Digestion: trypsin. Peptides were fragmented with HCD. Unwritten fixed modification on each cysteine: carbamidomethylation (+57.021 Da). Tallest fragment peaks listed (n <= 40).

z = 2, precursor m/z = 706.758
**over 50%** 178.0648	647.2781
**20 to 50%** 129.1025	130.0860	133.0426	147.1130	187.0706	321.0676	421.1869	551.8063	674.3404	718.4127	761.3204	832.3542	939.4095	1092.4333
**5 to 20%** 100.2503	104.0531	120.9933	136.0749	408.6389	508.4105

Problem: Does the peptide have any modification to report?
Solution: No modifications to list.

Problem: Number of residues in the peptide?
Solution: The peptide has 11 residues.

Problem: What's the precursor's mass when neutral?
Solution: 1411.501 Da; that is (m/z − 1.00728) times 2.

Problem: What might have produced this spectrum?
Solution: CCMEANPECNK (near certain, 99%)

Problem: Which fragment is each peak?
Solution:
104.0531: imm M
129.1025: y1-H2O
130.0860: y1-NH3
133.0426: a1
147.1130: y1
321.0676: b2
421.1869: y3
647.2781: y5
761.3204: y6
832.3542: y7
1092.4333: y9

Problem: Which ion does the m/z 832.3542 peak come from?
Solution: m/z 832.3542 is due to y7, that is, the last 7 residues (ANPECNK), charge 1+.

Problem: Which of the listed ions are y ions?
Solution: y1, y3, y5, y6, y7 and y9.

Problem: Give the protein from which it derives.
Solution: DmX-like protein 2 (DMXL2, Q8TDJ6), residues 1029 to 1039.

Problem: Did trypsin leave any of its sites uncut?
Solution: There are none.